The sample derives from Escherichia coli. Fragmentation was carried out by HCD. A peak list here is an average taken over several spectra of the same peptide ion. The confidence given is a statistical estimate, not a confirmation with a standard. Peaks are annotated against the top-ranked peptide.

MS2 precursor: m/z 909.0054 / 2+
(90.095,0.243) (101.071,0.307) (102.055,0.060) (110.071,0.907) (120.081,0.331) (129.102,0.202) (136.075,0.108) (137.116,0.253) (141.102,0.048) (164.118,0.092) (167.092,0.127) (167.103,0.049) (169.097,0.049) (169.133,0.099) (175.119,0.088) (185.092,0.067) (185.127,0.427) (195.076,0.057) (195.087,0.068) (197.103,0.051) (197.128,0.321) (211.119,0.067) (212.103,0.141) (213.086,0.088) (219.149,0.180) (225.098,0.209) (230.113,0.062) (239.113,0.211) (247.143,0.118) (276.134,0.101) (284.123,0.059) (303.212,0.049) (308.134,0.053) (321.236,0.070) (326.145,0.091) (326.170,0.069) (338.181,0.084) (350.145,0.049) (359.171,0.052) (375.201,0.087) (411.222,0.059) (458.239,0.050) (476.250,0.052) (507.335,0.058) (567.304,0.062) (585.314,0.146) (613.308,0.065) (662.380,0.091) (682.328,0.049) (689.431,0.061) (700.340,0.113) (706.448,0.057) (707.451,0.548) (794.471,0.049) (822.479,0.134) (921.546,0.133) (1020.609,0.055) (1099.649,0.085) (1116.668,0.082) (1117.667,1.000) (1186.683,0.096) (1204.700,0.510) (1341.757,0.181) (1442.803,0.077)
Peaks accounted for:
  1117.67 y10
  110.07 imm. H
  707.45 y6
  1204.70 y11
  185.13 y1
  120.08 imm. F
  197.13 int. PV
  101.07 imm. Q
  239.11 int. TH
  225.10 int. HS
  1341.76 y12
  219.15 a2
  585.31 a5
  212.10 int. QT-H2O
  822.48 y7
  921.55 y8
  247.14 b2
  700.34 b6
  276.13 int. FQ
  169.13 int. PV-CO
  1186.68 y11-H2O
  662.38 y12-H2O++
  326.15 int. THS
  375.20 b3
  1099.65 y10-H2O
  1442.80 y13
  321.24 y2
  185.09 int. SP
  211.12 int. TH-CO
  613.31 b5
  230.11 int. QT
  411.22 int. PVVD
  507.34 y4
  1020.61 y9
  308.13 int. THS-H2O
  476.25 b4
  197.10 int. HS-CO
  458.24 b4-H2O
  682.33 b6-H2O
Proposed peptides: {"VFQTHSPVVDSISVK[Label:13C(6)15N(2)]R[Label:13C(6)15N(4)]": "99%"}
Mods: a heavy SILAC label on K15 and a heavy SILAC label on R16 | Explained intensity: 77% | Bonds covered: 12 of 15 | Protein: Large ribosomal subunit protein bL19 (rplS, P0A7K6) | Position in protein: 73-88 | Order not shown by the fragments: V1-F2, S11-I12, S13-V14